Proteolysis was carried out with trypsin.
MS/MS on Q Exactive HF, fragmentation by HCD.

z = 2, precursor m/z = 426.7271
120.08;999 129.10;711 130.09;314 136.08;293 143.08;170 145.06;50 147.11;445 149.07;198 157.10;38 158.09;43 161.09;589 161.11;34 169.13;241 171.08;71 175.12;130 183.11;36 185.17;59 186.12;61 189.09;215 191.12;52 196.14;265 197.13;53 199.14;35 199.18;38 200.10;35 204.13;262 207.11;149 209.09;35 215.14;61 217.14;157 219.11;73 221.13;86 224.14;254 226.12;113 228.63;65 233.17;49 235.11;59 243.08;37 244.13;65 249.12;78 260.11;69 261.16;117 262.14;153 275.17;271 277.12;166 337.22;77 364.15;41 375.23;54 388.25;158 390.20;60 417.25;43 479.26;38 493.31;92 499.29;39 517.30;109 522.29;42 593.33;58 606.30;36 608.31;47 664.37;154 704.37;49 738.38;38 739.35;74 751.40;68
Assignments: 147.11 (y1 +K), 204.13 (y2 +G), 275.17 (y3 +A), 388.25 (y4 +L), 517.30 (y5 +E), 664.37 (y6 +F), 751.40 (y7 +S), 189.09 (b2 +TS), 129.10 (y1-18), 130.09 (y1-17), 186.12 (y2-18), 499.29 (y5-18), 171.08 (b2-18), 161.09 (a2), 207.11 (int(SF-28)), 235.11 (int(SF)), 249.12 (int(FE-28)), 277.12 (int(FE)), 364.15 (int(SFE)), 390.20 (int(FEL)), 120.08 (Imm-F)
Peptide call: TSFELAGK
Assignment confidence: 99%
Chemical formula: C38H61N9O13; Intensity explained: 57%; Cleavages seen: 7 of 7; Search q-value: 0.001; Observed mass: 851.440 Da; Order not fixed by the main ion series: none